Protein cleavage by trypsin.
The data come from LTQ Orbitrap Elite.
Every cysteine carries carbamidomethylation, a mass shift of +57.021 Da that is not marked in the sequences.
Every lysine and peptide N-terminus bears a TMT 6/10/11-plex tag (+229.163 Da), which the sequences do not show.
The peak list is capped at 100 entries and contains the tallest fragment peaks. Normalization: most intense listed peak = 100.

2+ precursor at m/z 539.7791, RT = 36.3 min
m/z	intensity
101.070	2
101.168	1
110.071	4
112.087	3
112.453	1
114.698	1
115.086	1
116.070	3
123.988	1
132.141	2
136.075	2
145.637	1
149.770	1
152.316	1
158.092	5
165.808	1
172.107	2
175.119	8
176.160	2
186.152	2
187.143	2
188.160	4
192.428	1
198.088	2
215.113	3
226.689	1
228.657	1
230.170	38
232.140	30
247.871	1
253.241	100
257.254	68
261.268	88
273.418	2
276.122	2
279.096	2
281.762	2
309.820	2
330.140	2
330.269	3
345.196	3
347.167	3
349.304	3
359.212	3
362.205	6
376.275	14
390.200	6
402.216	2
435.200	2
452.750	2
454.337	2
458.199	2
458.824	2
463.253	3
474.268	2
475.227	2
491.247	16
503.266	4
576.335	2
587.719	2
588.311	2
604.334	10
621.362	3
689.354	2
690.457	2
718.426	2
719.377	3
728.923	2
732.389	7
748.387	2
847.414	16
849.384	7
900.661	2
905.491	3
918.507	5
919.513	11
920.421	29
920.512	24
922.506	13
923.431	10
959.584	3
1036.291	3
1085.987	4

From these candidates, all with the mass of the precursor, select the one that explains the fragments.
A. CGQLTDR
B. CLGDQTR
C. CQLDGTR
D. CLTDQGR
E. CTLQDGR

E. Matches among the b and y ions: 3 for A, 3 for B, 3 for C, 7 for D and 11 for E.

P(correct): 99%
Marked peaks:
230.170: tag ion
232.140: y2
847.414: b5
491.247: b2
604.334: b3
175.119: y1
732.389: b4
362.205: a1
390.200: b1
158.092: y1-NH3
347.167: y3
463.253: a2
215.113: y2-NH3
112.087: immonium R-NH3
101.070: immonium Q
475.227: y4
689.354: y6
330.140: y3-NH3
588.311: y5
458.199: y4-NH3
576.335: a3